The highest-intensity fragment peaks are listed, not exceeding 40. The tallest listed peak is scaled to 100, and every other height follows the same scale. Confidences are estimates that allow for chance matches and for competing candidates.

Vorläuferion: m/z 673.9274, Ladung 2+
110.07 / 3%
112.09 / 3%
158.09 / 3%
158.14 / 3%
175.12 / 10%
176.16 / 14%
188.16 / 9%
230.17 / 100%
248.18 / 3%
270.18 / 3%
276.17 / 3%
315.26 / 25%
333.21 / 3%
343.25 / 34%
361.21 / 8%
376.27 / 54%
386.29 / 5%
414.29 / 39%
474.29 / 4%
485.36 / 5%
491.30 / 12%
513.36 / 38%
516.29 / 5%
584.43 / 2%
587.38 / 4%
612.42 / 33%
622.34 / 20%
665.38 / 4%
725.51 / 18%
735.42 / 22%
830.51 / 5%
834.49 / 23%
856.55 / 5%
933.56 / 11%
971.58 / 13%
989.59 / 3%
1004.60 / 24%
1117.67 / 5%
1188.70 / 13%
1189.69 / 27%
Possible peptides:
1) (tmt)-IAVVIMDK(tmt) | 0.99
Modifications: a TMT 6/10/11-plex tag on the N-terminus and a TMT 6/10/11-plex tag on K8 | Chemical formula: C56[13C]8H113N11[15N]2O15S | Calculated monoisotopic mass: 1345.8409 Da | Precursor error: -0.5 ppm | Intensity explained: 79% | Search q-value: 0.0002 | Taxon: Nematostella vectensis | Residues the ladder does not order: none
Annotated peaks: 376.27 y1 | 491.30 y2 | 622.34 y3 | 735.42 y4 | 834.49 y5 | 933.56 y6 | 1004.60 y7 | 343.25 b1 | 414.29 b2 | 513.36 b3 | 612.42 b4 | 725.51 b5 | 856.55 b6 | 971.58 b7 | 315.26 a1 | 386.29 a2 | 485.36 a3 | 584.43 a4 | 270.18 internal AVV | 230.17 cleaved tag

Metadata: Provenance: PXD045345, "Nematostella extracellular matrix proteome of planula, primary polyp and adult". The sample under study is from Nematostella vectensis. Conditions of this sample: material: decellularized mesoglea (extracellular matrix). Proteins were digested with trypsin. The mass spectrometer was Q Exactive.